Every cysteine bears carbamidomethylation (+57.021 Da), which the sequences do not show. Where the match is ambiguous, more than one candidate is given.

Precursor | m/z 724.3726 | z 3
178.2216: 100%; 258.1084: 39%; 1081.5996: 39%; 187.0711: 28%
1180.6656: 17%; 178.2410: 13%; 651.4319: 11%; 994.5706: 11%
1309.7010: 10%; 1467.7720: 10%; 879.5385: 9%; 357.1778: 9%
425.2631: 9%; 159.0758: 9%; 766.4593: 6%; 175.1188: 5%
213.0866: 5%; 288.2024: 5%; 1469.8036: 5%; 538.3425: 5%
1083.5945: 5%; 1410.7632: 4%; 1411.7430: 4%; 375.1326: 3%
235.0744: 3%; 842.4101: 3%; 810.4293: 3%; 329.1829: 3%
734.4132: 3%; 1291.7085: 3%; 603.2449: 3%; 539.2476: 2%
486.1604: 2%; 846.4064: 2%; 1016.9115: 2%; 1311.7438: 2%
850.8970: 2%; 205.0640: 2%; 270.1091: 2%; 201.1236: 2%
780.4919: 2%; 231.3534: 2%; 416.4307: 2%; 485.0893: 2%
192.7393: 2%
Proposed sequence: DAAVISM[Oxidation]GTEVSDLDLLHIR
Match confidence: firm, 99%
Molecular formula: C92H155N25O33S; Precursor mass error: +0.9 ppm; Intensity explained: 59%; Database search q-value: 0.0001; Source protein: Probable nucleolar protein 5-2 (NOP5-2, Q9MAB3); Protein positions: 235-254; Precursor neutral mass: 2170.096 Da
Peak assignments:
ion	m/z
y1	175.1188
y2	288.2024
y3	425.2631
y4	538.3425
y5	651.4319
y6	766.4593
y7	879.5385
y8	994.5706
y9	1081.5996
y10	1180.6656
y11	1309.7010
y12	1410.7632
y13	1467.7720
b2	187.0711
b3	258.1084
b4	357.1778
y11-H2O	1291.7085
y15-H2O 2+	842.4101
a2	159.0758
a4	329.1829
int(IS)	201.1236
int(M[Oxidation]G)	205.0640
int(SM[Oxidation])	235.0744

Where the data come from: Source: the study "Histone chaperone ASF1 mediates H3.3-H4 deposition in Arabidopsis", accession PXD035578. The analysed material came from Arabidopsis thaliana. Sample details: strain: Col-0; method: IP-MS, 140 min gradient, Orbitrap. Cleavage enzyme: trypsin. Acquired with HCD fragmentation.